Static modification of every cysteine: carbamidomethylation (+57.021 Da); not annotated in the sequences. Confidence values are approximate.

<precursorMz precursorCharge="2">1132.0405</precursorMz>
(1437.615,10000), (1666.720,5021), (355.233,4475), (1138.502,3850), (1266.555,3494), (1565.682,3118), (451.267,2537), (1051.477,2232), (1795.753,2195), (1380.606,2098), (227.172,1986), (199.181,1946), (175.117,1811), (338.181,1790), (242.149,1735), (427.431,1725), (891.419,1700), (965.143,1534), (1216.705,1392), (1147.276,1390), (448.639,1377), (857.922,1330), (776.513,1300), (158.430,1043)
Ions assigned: 175.117 [y1 +R] | 338.181 [y2 +Y] | 451.267 [y3 +L] | 891.419 [y6 +YNY] | 1051.477 [y7 +C] | 1138.502 [y8 +S] | 1266.555 [y9 +Q] | 1380.606 [y10 +N] | 1437.615 [y11 +G] | 1565.682 [y12 +Q] | 1666.720 [y13 +T] | 1795.753 [y14 +E] | 227.172 [b2 +LL] | 355.233 [b3 +Q] | 199.181 [a2] | 242.149 [int. LQ]
Potential peptides:
#1 LLQLETQGNQSCYNYLYR | 99%
PTMs: only the fixed ones | Chemical formula: C99H151N27O32S | Calculated mass: 2262.0739 Da | Precursor error: -3.3 ppm | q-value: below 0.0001 | From protein: Protein C1orf43 (C1orf43, Q9BWL3) | Order taken from the database: Y13-Y15

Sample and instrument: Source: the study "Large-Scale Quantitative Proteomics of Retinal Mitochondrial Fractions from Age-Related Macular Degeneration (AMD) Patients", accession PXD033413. The biological source of the sample is Homo sapiens. The enzyme used for digestion was trypsin. The instrument in this experiment was Orbitrap Fusion Lumos.